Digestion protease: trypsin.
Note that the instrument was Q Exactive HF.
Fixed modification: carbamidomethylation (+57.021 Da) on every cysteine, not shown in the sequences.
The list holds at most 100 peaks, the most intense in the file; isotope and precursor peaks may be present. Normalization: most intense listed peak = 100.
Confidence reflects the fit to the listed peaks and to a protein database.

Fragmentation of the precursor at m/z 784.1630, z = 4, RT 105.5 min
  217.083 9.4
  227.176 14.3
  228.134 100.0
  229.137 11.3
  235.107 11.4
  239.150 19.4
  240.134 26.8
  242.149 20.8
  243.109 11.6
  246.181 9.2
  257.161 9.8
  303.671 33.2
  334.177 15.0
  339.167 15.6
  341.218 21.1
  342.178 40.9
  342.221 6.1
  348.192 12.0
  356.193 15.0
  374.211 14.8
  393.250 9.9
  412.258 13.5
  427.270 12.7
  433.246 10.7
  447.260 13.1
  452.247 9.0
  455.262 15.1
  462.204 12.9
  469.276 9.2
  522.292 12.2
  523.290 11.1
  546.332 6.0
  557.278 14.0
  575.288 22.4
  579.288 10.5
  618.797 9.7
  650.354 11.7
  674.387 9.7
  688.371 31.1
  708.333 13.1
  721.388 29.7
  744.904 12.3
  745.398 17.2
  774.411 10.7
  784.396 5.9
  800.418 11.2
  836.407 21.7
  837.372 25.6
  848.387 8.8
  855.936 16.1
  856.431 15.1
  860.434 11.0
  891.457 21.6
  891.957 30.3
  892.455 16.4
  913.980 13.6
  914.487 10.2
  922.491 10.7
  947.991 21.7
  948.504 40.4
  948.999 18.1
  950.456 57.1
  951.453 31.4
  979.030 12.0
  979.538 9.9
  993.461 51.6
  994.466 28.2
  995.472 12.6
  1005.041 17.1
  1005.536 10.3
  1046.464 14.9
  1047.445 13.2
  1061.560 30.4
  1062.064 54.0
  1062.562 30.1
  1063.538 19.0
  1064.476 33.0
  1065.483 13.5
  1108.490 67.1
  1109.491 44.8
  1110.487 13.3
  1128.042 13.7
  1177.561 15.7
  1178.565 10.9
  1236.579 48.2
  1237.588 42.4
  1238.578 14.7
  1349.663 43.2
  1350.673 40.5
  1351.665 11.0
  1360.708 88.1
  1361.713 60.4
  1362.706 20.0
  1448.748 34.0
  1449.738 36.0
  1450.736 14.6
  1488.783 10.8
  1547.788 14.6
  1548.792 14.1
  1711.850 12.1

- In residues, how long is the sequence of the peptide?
  27 residues long.

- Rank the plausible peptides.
  #1 IIM(ox)SNLCSEILQVQKPSLINDAQEFVK [0.99]

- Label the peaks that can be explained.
  227.176	b2
246.181	y2
341.218	int. LQV
342.221	int. LQV 13C
356.193	int. QVQ
374.211	b3
393.250	y3
462.204	int. IM(ox)SN
469.276	int. LQVQ
522.292	y4
557.278	b5-H2O
575.288	b5
650.354	y5
688.371	b6
721.388	y6
744.904	y13 2+
745.398	y13 2+ 13C
800.418	y14-NH3 2+
836.407	y7
913.980	y16-NH3 2+
914.487	y16-NH3 2+ 13C
922.491	y16 2+
950.456	y8
951.453	y8 13C
979.030	y17 2+
979.538	y17 2+ 13C
1046.464	b9-H2O
1047.445	b9-NH3
1063.538	y9
1064.476	b9
1065.483	b9 13C
1177.561	b10
1178.565	b10 13C
1360.708	y12
1361.713	y12 13C
1362.706	y12 13C2
Probably mixed in: VQNLLAYVVLKDGVEEQFER/3 at m/z 783.75, with b2 228.134, b3 342.178, b4 455.262, y4 579.288, y5 708.333, y6 837.372, y8 993.461, y9 1108.490, y10 1236.579, y11 1349.663